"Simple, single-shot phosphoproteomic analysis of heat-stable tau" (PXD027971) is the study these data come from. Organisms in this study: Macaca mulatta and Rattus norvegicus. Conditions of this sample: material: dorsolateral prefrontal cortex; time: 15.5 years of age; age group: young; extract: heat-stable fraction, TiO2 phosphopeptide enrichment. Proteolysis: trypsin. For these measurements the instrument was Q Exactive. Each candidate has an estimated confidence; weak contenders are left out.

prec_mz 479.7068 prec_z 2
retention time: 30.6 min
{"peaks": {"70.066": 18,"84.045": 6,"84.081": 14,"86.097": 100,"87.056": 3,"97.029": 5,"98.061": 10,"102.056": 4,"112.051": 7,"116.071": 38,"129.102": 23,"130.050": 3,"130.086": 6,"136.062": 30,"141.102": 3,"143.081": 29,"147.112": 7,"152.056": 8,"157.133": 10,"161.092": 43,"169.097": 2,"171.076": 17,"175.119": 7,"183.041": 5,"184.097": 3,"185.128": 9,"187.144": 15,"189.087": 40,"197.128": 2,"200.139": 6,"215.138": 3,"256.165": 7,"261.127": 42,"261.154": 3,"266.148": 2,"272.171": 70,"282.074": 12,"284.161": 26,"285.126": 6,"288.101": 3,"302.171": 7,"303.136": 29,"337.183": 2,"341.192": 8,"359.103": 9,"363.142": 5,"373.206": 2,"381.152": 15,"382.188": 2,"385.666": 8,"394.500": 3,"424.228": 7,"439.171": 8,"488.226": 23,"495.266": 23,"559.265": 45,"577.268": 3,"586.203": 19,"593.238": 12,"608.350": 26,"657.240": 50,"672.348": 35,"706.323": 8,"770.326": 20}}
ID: STLAM[Oxidation]S[Phospho]PR
Est. probability: 0.99
Lower-ranked matches: none found
PTMs: oxidation on M5 and phosphorylation on S6
Theoretical neutral mass: 957.3991 Da
Share of listed intensity explained: 58%
Backbone bonds with an ion: 6 of 7
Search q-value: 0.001
Order taken from the database: S1-T2
Peak annotations: 175.119 (y1) | 272.171 (y2) | 439.171 (y3) | 586.203 (y4) | 657.240 (y5) | 770.326 (y6) | 385.666 (y6++) | 189.087 (b2) | 302.171 (b3) | 373.206 (b4) | 341.192 (y3-H3PO4) | 488.226 (y4-H3PO4) | 559.265 (y5-H3PO4) | 672.348 (y6-H3PO4) | 706.323 (y6-CH4SO) | 171.076 (b2-H2O) | 284.161 (b3-H2O) | 161.092 (a2) | 157.133 (internal-LA-CO) | 185.128 (internal-LA) | 187.144 (internal-TL-CO) | 197.128 (internal-TL-H2O) | 215.138 (internal-TL) | 70.066 (immonium P) | 86.097 (immonium L/I)